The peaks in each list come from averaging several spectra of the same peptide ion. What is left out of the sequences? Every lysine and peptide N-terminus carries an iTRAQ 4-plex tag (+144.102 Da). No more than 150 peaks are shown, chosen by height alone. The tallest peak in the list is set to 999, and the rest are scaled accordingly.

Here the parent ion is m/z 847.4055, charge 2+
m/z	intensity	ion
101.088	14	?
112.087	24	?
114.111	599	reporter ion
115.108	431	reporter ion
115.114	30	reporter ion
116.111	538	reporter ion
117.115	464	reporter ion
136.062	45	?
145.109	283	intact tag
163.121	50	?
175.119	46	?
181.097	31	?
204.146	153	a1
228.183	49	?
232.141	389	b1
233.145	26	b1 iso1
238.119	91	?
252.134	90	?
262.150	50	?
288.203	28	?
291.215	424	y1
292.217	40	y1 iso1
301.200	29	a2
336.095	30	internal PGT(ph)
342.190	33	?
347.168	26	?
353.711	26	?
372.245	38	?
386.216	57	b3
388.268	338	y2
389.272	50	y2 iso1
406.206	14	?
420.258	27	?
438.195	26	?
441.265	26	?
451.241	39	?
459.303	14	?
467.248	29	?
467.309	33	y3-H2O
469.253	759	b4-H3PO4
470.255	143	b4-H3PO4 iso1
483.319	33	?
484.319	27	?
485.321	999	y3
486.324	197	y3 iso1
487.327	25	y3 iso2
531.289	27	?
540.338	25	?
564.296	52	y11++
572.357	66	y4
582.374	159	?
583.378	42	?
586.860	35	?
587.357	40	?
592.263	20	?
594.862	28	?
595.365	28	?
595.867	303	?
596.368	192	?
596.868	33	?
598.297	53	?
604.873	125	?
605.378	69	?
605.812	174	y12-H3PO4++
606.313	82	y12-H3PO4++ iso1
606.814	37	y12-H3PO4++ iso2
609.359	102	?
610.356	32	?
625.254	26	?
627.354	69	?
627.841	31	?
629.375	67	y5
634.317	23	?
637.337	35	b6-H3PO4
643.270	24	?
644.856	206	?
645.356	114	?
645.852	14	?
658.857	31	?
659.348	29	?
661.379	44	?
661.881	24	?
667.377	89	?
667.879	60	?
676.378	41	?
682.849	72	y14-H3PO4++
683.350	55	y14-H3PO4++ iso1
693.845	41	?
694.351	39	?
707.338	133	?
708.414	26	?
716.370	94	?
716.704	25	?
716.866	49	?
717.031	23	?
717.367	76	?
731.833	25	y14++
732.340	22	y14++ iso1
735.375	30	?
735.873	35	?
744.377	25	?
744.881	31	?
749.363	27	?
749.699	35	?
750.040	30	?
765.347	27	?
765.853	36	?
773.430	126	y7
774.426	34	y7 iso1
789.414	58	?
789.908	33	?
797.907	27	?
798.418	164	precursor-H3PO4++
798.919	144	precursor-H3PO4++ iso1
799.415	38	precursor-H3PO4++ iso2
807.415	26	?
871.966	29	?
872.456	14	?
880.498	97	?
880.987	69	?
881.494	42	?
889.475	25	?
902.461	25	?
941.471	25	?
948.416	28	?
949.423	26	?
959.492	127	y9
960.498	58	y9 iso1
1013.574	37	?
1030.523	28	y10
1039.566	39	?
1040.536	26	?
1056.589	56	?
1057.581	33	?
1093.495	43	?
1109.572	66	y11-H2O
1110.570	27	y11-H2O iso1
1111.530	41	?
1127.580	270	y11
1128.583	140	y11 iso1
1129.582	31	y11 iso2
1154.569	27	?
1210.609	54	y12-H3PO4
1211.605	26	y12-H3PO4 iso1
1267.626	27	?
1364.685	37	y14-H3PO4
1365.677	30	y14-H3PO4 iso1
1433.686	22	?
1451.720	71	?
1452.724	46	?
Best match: SPGT(ph)PAGEGSGSPPK, probability 99%
Modified residues: phosphorylation on T4 | Protein's organism: Mus musculus | Order not fixed by the main ion series: P2-G3, G7-E8, G9-S10

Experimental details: Sample source (organism): Mus musculus. The spectra were recorded with HCD fragmentation.